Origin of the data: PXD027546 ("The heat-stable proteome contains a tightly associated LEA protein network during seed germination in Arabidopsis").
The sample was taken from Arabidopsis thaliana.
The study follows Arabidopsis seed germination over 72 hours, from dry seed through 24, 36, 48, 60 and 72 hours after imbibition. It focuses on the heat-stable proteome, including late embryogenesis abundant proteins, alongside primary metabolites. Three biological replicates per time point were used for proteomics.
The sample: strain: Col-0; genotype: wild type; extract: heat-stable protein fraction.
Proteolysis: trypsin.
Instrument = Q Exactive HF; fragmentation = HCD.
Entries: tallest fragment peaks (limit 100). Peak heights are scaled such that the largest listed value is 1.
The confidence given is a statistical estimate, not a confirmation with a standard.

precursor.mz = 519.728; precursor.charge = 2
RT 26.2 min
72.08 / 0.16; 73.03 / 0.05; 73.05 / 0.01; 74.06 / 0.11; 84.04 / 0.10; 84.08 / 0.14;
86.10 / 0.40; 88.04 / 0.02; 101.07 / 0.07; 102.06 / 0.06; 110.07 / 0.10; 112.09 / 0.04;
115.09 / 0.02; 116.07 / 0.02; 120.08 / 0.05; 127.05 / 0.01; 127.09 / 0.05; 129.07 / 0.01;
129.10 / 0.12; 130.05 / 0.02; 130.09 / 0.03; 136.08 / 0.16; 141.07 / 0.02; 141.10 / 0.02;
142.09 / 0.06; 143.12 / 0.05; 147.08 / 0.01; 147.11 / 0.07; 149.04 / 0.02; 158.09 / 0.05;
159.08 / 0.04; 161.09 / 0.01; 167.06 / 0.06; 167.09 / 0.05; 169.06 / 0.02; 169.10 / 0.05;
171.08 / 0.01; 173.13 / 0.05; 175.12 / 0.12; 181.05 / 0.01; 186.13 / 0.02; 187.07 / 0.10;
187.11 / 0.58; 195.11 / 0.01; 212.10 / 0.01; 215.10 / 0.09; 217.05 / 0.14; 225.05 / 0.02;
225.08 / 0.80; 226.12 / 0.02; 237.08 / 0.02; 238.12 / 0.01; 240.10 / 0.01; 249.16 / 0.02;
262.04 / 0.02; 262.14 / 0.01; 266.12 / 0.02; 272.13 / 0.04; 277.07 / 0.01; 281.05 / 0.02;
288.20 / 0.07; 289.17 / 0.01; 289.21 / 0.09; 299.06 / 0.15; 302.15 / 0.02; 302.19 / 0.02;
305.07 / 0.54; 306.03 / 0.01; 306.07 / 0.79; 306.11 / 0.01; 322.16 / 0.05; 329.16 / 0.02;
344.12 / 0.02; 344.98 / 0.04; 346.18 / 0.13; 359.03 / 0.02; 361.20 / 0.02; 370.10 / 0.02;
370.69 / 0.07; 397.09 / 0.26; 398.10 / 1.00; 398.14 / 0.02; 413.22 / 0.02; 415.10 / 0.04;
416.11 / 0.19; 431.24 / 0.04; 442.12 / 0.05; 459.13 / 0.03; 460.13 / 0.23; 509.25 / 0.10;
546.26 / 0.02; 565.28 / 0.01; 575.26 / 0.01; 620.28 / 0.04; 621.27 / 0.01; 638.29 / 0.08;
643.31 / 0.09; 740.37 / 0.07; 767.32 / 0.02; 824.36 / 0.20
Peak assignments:
mz,ion
175.12,y1 +R
346.18,y4 +GGG
509.25,y5 +Y
638.29,y6 +E
767.32,y7 +E
824.36,y8 +G
215.10,b2 +DV
272.13,b3 +G
158.09,y1-NH3
329.16,y4-NH3
620.28,y6-H2O
621.27,y6-NH3
88.04,a1
187.11,a2
72.08,imm. V
84.04,imm. E-H2O
102.06,imm. E
112.09,imm. R-NH3
136.08,imm. Y
Peptide: DVGEEYGGGR, probability 99%
Bond coverage: 6 of 9
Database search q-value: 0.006
Stretches of unproven order: D1-V2